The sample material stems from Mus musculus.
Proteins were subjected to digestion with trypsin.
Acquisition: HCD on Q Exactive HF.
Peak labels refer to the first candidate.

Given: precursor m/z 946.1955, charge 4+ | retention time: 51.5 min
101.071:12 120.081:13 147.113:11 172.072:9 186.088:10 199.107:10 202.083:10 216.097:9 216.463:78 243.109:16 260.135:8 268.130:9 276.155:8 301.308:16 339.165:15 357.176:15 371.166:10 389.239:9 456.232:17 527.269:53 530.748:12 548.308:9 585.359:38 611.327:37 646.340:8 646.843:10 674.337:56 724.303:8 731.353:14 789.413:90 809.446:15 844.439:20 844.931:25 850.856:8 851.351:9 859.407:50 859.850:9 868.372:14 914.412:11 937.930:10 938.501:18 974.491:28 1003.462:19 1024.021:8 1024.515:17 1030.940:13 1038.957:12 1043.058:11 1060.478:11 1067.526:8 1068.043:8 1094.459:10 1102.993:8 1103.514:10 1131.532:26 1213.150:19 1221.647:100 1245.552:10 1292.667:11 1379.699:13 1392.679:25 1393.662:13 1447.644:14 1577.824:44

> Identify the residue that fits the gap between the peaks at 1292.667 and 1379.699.
Difference 87.032, in line with serine (S) (residue mass 87.032).

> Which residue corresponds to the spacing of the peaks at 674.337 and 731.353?
For a gap of 57.016, the match is glycine (G), with residue mass 57.021.

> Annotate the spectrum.
y1 +K at 147.113, y2 +E at 276.155, y3 +L at 389.239, y5 +PV at 585.359, y7 +SH at 809.446, y8 +E at 938.501, y11 +PSV at 1221.647, y11 2+ at 611.327, y12 +A at 1292.667, y12 2+ at 646.843, y13 +S at 1379.699, y15 +PT at 1577.824, y15 2+ at 789.413, y19 2+ at 974.491, y20 2+ +V at 1024.021, y21 2+ +S at 1067.526, b4 at 456.232, b5 +A at 527.269, b6 +F at 674.337, b7 +G at 731.353, b8 +Q at 859.407, b10 +SG at 1003.462, b11 +G at 1060.478, b11 2+ at 530.748, b12 +A at 1131.532, b13 +N at 1245.552, b15 +SD at 1447.644, b18 2+ +SNS at 868.372, b22 2+ at 1038.957, b23 2+ +Q at 1102.993, y16-H2O 2+ at 844.439, y16-NH3 2+ at 844.931, b7-H2O 2+ at 357.176, b18-NH3 2+ at 859.850, b23-NH3 2+ at 1094.459, a6 at 646.340, GN internal at 172.072, NA internal at 186.088, PT internal at 199.107, NS internal at 202.083, QS internal at 216.097, GAN internal at 243.109, GNAQ internal at 371.166, immonium Q at 101.071, immonium F at 120.081, y20 2+ 13C at 1024.515

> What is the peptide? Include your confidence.
#1 NRNAAFGQSGGANSDSNSVGNAQPTSAPSVESHPVLEK | high